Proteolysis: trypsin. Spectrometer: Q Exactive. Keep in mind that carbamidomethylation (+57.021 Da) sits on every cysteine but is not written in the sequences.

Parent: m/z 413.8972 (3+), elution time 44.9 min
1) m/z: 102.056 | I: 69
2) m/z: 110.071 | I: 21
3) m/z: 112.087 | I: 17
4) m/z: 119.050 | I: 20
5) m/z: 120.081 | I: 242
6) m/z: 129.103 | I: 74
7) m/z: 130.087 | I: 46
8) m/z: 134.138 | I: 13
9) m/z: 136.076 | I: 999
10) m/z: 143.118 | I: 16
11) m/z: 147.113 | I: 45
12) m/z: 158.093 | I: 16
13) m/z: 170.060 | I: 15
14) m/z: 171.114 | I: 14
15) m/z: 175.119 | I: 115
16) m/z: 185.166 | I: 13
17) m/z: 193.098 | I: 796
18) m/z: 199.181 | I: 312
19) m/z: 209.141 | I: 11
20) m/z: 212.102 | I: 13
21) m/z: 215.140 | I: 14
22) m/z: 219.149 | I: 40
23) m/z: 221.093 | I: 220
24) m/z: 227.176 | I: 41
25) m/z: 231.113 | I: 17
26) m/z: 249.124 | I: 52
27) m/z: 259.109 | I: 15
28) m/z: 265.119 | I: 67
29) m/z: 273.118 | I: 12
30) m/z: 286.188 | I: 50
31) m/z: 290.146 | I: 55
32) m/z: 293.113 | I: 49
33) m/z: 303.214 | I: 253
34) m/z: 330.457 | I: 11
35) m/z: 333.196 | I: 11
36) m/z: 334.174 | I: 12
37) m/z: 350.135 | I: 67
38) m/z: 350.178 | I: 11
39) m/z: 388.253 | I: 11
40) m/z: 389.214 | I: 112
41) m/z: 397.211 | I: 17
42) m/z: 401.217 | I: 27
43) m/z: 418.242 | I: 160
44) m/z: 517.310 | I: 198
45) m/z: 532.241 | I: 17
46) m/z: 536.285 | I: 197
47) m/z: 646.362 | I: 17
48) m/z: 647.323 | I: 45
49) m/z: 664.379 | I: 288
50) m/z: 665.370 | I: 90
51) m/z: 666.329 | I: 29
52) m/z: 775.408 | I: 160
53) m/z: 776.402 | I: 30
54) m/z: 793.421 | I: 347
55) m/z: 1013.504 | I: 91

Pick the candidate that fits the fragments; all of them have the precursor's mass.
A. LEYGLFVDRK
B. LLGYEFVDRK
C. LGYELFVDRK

B, namely LLGYEFVDRK.

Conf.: 0.99
Labelled peaks:
y1 147.113
y2 303.214
y3 418.242
y4 517.310
y5 664.379
y6 793.421
y6++ 397.211
y8 1013.504
b2 227.176
y1-H2O 129.103
y1-NH3 130.087
y2-NH3 286.188
y3-NH3 401.217
y5-H2O 646.362
y6-H2O 775.408
y6-NH3 776.402
a2 199.181
int LG-CO 143.118
int LG 171.114
int GY-CO 193.098
int GY 221.093
int YE-CO 265.119
int YE 293.113
int LGY 334.174
int GYE 350.135
immonium E 102.056
immonium R-NH3 112.087
immonium F 120.081
immonium Y 136.076